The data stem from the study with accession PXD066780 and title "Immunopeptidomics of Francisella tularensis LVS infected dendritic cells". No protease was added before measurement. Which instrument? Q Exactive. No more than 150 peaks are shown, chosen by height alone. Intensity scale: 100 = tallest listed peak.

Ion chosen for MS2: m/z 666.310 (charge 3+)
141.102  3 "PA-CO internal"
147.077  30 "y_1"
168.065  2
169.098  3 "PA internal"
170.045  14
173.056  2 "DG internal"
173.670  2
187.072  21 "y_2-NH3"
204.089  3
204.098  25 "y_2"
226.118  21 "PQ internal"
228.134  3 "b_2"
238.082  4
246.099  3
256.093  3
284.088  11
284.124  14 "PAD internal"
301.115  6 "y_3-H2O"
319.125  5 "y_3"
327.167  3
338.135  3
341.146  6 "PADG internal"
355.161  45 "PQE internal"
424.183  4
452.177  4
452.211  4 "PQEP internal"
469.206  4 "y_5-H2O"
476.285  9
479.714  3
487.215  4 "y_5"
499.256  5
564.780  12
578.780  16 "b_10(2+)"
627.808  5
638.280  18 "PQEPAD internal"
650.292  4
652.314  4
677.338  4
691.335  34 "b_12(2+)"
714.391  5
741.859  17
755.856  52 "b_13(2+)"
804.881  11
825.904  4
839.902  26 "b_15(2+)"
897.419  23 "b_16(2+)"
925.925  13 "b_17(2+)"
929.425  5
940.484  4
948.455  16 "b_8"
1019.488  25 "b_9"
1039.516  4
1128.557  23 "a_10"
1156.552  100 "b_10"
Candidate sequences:
1. VQANRYSEAHPQEPADGQ - confident, 99%
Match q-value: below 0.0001 | From protein: Sulfhydryl oxidase 1 (Qsox1, Q8BND5) | Location: 419-436 | Organism: Mus musculus | Residues the ladder does not order: V1-Q2, A3-E8, P11-Q12, P14-A15